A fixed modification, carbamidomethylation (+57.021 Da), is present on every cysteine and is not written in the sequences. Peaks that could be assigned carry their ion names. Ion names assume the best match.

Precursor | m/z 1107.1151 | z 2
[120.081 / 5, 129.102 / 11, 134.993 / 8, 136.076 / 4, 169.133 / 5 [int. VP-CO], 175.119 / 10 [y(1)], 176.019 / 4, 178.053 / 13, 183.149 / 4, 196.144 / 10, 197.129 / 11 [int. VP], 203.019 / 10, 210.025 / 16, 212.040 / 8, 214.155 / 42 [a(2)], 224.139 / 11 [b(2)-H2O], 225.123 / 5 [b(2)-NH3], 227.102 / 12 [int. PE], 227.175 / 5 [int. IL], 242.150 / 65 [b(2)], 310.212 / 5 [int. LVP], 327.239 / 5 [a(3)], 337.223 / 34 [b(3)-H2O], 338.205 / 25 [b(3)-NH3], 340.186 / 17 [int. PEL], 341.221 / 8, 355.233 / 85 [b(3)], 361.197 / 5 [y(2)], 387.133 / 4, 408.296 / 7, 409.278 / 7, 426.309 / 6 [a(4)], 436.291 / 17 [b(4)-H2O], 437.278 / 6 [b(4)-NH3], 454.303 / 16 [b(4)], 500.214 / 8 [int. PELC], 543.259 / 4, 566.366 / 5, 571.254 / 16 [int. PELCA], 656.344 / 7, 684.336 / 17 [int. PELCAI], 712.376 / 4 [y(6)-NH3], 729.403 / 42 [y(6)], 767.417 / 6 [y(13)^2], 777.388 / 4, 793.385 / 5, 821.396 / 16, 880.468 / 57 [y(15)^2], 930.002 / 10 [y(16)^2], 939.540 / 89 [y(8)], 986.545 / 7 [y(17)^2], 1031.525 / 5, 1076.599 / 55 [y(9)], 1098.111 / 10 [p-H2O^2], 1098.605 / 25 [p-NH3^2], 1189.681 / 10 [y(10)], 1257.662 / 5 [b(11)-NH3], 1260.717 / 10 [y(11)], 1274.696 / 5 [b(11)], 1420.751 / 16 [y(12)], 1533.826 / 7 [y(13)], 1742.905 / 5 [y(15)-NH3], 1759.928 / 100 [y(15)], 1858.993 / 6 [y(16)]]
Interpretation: QILVPELCAIHPIPASLWR
Conf.: very high, 99%
PTMs: only the fixed ones
Elemental formula: C103H165N27O25S
Theoretical neutral mass: 2212.2191 Da
Intensity explained: 84%
Bonds covered: 12 of 18
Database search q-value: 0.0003
From protein: Endoribonuclease Dicer (Dicer1, Q8R418)
Stretches of unproven order: Q1-I2, P5-E6, P12-I13, P14-L17

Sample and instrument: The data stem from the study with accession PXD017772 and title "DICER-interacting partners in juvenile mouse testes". The specimen is from Mus musculus. Recorded for this sample: material: testis lysate; time: 17-18 days postpartum; treatment: anti-DICER immunoprecipitation; extract: immunoprecipitate, on-bead trypsin digest. Protease for the digest: trypsin. Recorded with HCD fragmentation (instrument: Q Exactive HF-X).